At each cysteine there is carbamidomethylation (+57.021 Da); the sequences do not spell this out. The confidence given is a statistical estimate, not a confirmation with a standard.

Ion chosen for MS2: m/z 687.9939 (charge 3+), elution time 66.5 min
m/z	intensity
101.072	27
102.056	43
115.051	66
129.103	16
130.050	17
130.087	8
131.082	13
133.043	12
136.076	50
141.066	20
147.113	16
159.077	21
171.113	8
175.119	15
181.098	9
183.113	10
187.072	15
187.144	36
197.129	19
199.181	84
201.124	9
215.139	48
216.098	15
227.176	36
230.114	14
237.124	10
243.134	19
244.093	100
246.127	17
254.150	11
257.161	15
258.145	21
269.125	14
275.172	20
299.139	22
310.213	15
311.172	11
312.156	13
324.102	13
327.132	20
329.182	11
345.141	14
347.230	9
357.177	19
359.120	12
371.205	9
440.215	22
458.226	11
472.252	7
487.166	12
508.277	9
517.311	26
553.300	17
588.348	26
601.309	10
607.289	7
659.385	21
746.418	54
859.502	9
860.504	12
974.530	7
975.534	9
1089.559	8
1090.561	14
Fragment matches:
* 175.119 = y1+ +R
* 607.289 = y5+
* 227.176 = b2+ +LL
* 553.300 = b4+ +YY
* 257.161 = y2-NH3+
* 199.181 = a2+
* 102.056 = imm(E)
* 133.043 = imm(C(cam))
* 136.076 = imm(Y)
Call: LLYYCIEEEK(gg)DM(ox)AVR
How sure: 90%
Modifications: a diglycine remnant of ubiquitin on K10 and oxidation on M12
Theoretical neutral mass: 2060.9547 Da
Precursor error: +2.5 ppm
Intensity explained: 21%
Bonds covered: 4 of 14
From protein: AP-4 complex subunit beta-1 (AP4B1, Q9Y6B7)
Position in protein: 498-512
Organism: Homo sapiens
Stretches of unproven order: C5-K10, D11-V14

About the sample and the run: The sample was taken from Homo sapiens. Recorded for this sample: strain: U2OS; material: cells; treatment: MG132 (proteasome inhibitor); dose: 10 µM; time: 4 h; medium: DMEM with 10% fetal bovine serum; extract: diGly (K-ε-GG) antibody enrichment; fraction: pool P2. For digestion, trypsin was used. For these measurements the instrument was Q Exactive and fragmentation was done by HCD.